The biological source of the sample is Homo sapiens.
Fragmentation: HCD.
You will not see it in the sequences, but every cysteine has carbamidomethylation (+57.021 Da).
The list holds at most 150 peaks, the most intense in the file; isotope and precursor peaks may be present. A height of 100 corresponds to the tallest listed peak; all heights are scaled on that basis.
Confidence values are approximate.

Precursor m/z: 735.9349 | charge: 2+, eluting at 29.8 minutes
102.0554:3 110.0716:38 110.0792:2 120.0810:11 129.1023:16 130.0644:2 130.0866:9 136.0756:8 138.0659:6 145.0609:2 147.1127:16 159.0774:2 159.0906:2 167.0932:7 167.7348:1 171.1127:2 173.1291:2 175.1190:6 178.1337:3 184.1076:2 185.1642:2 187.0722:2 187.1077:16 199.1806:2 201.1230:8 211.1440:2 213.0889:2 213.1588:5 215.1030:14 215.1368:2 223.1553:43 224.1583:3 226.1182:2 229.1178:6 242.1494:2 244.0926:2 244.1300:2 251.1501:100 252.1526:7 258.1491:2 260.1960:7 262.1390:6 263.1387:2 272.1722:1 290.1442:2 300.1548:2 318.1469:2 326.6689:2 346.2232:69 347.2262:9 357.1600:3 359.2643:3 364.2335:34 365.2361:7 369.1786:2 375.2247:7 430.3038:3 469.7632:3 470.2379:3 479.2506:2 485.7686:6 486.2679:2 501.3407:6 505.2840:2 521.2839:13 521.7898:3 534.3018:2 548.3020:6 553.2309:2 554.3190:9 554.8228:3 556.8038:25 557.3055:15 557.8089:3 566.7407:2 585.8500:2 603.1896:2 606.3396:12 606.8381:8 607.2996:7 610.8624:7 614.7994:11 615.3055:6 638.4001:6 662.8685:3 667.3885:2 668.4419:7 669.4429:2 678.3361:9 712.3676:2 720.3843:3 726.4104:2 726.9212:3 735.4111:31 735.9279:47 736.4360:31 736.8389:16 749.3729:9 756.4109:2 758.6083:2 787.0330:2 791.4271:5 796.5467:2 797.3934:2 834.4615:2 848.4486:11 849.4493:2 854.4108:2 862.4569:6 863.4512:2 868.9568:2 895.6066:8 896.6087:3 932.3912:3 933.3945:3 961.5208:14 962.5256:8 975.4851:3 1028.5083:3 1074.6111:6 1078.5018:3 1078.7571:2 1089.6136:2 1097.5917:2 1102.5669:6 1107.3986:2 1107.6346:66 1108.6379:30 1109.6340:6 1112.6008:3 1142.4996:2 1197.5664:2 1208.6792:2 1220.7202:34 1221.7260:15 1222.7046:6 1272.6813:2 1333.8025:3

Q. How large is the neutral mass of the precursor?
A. Take the m/z, subtract 1.00728, multiply what remains by 2, and you get 1469.855 Da.

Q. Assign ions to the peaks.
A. 110.0716 imm. H | 129.1023 y1-18 | 130.0866 y1-17 | 147.1127 y1 | 171.1127 internal AV | 185.1642 internal VI-28 | 211.1440 internal LP | 213.1588 internal VI | 223.1553 a2 | 224.1583 a2 iso1 | 242.1494 internal AAV | 251.1501 b2 | 252.1526 b2 iso1 | 260.1960 y2 | 346.2232 b3-18 | 347.2262 b3-18 iso1 | 357.1600 internal PCV | 359.2643 y3 | 364.2335 b3 | 365.2361 b3 iso1 | 430.3038 y4 | 485.7686 b8^2+ | 486.2679 b8^2+ iso1 | 501.3407 y5 | 521.2839 b9^2+ | 521.7898 b9^2+ iso1 | 554.3190 y10^2+ | 554.8228 y10^2+ iso1 | 556.8038 b10^2+ | 557.3055 b10^2+ iso1 | 557.8089 b10^2+ iso2 | 606.3396 b11^2+ | 606.8381 b11^2+ iso1 | 607.2996 internal PCVIH | 610.8624 y11^2+ | 638.4001 y6 | 678.3361 internal PCVIHA | 720.3843 b6 | 726.9212 precursor-18^2+ | 1107.6346 y10 | 1108.6379 y10 iso1 | 1109.6340 y10 iso2 | 1112.6008 b10 | 1220.7202 y11 | 1221.7260 y11 iso1 | 1333.8025 y12

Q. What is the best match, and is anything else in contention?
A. HLLPCVIHAAVLK 99%

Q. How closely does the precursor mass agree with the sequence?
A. Error +0.8 ppm vs. calculated m/z 735.9343.